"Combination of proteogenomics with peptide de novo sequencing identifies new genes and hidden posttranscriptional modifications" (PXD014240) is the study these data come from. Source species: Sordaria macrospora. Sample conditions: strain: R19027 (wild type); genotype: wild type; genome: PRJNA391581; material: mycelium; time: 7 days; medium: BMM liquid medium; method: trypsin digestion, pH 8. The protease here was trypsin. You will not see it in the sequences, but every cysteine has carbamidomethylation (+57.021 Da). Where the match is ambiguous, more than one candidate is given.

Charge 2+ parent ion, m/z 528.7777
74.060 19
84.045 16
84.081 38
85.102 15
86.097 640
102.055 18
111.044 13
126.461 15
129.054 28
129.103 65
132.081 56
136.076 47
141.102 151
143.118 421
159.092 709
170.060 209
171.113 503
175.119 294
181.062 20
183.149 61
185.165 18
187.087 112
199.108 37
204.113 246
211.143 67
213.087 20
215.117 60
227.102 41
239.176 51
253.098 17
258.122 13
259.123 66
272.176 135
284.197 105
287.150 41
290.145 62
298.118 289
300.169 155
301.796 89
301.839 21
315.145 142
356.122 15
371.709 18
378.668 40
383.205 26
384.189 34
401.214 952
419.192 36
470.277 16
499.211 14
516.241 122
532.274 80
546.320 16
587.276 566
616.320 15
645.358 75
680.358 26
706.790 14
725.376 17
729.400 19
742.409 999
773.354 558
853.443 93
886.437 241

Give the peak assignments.
175.119 is y(1), 401.214 is y(3), 516.241 is y(4), 587.276 is y(5), 773.354 is y(6), 886.437 is y(7), 171.113 is b(2), 284.197 is b(3), 470.277 is b(4), 383.205 is y(3)-H2O, 384.189 is y(3)-NH3, 499.211 is y(4)-NH3, 378.668 is y(6)-NH3^2, 143.118 is a(2), 199.108 is internal PE-CO, 213.087 is internal DP, 227.102 is internal PE, 258.122 is internal WA, 272.176 is internal LW-CO, 300.169 is internal LW, 84.045 is imm E-H2O, 86.097 is imm L/I, 102.055 is imm E, 159.092 is imm W

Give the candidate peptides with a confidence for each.
  AVLWADPER - 99%

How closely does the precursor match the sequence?
Computed m/z 528.7773, giving +0.8 ppm error.

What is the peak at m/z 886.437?
The peak at m/z 886.437 is y(7): the last 7 residues (LWADPER), charge 1+.

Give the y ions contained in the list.
y1, y3, y4, y5, y6 and y7.

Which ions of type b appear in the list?
b2, b3 and b4.